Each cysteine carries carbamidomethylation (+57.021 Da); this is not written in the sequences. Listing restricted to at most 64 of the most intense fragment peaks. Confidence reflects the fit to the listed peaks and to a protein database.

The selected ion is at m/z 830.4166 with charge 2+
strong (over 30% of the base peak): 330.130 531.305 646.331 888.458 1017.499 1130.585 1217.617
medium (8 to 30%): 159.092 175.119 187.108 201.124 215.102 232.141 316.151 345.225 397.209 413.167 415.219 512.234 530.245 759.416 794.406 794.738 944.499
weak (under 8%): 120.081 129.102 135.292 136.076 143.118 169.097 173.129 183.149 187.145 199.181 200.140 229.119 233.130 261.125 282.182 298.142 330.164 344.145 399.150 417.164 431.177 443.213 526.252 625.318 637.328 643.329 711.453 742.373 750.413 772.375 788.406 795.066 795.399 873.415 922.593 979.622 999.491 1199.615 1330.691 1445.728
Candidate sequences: {"VDDISLEEIDWLGR": "99%"}
Modified residues: none
Chemical formula: C73H114N18O26
Calculated monoisotopic mass: 1658.8152 Da
Matched intensity: 79%
Bonds covered: 12 of 13
Peak annotations: 1217.617 -> y10, 330.130 -> b3, 1017.499 -> y8, 1130.585 -> y9, 888.458 -> y7, 646.331 -> y5, 531.305 -> y4, 415.219 -> a4, 201.124 -> int IS, 759.416 -> y6, 232.141 -> y2, 512.234 -> b5-H2O, 175.119 -> y1, 159.092 -> immonium W, 215.102 -> b2, 345.225 -> y3, 530.245 -> b5, 316.151 -> int DIS, 187.108 -> a2, 1445.728 -> y12, 999.491 -> y8-H2O, 443.213 -> b4, 229.119 -> int DI, 1199.615 -> y10-H2O, 298.142 -> int DIS-H2O, 1330.691 -> y11, 431.177 -> int DDIS, 344.145 -> int DDI, 625.318 -> b6-H2O, 173.129 -> int IS-CO, 330.164 -> int SLE, 772.375 -> b7, 643.329 -> b6

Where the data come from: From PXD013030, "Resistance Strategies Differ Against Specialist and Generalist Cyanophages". Recorded for this sample: organism: Synechococcus; treatment: cyanophage infection. The digesting enzyme was trypsin. Fragmentation was carried out by HCD, with Q Exactive as the instrument.